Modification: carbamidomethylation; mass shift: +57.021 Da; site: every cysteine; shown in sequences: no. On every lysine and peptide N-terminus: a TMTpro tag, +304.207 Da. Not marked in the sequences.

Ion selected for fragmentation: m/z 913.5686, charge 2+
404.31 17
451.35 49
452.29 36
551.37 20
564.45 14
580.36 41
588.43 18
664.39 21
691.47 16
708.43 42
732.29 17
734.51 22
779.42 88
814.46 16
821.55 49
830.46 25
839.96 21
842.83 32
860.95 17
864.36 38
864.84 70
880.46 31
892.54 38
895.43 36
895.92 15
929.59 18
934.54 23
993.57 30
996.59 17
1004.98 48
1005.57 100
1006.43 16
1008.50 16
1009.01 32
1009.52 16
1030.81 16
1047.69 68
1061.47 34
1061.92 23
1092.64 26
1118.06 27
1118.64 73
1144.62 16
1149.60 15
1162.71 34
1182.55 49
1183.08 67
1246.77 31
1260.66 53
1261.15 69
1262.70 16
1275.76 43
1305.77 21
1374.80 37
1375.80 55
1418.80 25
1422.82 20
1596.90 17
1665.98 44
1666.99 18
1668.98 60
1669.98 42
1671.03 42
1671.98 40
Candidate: FVLDLLLQEK
Confidence: 99%
Elemental formula: C74[13C]14H146N14[15N]4O22
Theoretical neutral mass: 1825.1210 Da
Error: +0.9 ppm
Bond coverage: 9 of 9
Measured neutral mass: 1825.123 Da
Order taken from the database: none
Interpreted peaks:
404.31 17 ?
451.35 49 y1
452.29 36 ?
551.37 20 b2
564.45 14 ?
580.36 41 y2
588.43 18 ?
664.39 21 b3
691.47 16 y3-NH3
708.43 42 y3
732.29 17 ?
734.51 22 ?
779.42 88 b4
814.46 16 ?
821.55 49 y4
830.46 25 ?
839.96 21 ?
842.83 32 ?
860.95 17 ?
864.36 38 ?
864.84 70 ?
880.46 31 ?
892.54 38 b5
895.43 36 ?
895.92 15 ?
929.59 18 ?
934.54 23 y5
993.57 30 ?
996.59 17 ?
1004.98 48 ?
1005.57 100 b6
1006.43 16 b6 13C
1008.50 16 ?
1009.01 32 ?
1009.52 16 ?
1030.81 16 ?
1047.69 68 y6
1061.47 34 ?
1061.92 23 ?
1092.64 26 ?
1118.06 27 ?
1118.64 73 b7
1144.62 16 y7-H2O
1149.60 15 ?
1162.71 34 y7
1182.55 49 ?
1183.08 67 ?
1246.77 31 b8
1260.66 53 ?
1261.15 69 ?
1262.70 16 ?
1275.76 43 y8
1305.77 21 ?
1374.80 37 y9
1375.80 55 b9
1418.80 25 ?
1422.82 20 ?
1596.90 17 ?
1665.98 44 ?
1666.99 18 ?
1668.98 60 ?
1669.98 42 ?
1671.03 42 ?
1671.98 40 ?

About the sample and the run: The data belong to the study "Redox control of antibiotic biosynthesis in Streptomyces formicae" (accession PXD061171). The sample is from Streptomyces formicae. The enzyme used for digestion was trypsin. Note that the data were acquired on Orbitrap Eclipse with CID fragmentation. MS2 resolution: low (0.5 m/z tolerance).